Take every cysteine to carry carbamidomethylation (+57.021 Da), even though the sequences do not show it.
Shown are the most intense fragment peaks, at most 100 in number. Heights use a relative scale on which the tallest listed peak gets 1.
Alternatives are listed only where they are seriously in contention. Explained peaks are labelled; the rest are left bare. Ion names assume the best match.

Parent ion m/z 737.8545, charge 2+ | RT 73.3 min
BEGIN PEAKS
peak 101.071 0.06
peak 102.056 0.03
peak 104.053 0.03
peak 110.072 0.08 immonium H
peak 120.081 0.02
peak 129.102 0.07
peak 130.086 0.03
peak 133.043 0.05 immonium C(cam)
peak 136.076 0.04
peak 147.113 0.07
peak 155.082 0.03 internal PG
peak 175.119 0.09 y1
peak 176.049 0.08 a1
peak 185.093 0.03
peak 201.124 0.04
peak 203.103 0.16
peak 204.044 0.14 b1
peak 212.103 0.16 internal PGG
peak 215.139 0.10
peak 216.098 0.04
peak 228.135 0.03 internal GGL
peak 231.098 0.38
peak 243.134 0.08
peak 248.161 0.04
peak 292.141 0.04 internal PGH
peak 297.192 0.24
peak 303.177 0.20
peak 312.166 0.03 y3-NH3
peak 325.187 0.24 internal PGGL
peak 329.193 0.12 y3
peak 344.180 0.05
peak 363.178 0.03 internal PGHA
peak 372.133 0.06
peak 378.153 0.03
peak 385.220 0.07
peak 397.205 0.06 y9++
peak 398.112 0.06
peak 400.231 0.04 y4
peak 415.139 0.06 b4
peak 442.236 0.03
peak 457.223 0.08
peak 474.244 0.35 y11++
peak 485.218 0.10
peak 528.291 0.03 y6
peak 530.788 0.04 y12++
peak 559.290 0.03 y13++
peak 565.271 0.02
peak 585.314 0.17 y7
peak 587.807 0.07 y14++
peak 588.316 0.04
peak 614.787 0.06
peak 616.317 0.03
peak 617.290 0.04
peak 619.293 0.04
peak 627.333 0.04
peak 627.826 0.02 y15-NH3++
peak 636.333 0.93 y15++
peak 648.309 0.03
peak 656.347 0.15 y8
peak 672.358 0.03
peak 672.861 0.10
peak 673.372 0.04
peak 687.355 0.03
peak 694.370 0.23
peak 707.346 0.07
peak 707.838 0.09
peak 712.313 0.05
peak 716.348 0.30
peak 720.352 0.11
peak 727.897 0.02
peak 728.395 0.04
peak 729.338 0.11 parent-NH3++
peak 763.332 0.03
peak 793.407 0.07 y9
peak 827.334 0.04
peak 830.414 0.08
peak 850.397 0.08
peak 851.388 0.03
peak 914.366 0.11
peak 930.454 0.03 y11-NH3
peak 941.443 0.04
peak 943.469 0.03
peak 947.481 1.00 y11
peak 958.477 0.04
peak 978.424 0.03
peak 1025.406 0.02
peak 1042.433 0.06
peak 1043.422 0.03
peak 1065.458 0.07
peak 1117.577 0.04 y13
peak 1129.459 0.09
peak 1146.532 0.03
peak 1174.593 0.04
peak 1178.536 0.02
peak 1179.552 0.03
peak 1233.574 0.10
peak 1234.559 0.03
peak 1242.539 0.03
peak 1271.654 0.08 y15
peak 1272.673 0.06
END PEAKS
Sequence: [Carbamyl]-CPGGLPGHAGGAAPGR, probability 99%
PTMs: carbamylation on the N-terminus; Precursor error: +3.3 ppm; Intensity explained: 49%; Cleavages seen: 12 of 15; From protein: Tumor suppressor ARF (CDKN2A, Q8N726)

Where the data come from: Organism(s): Homo sapiens. The sample was digested using trypsin. Peptides were fragmented with HCD.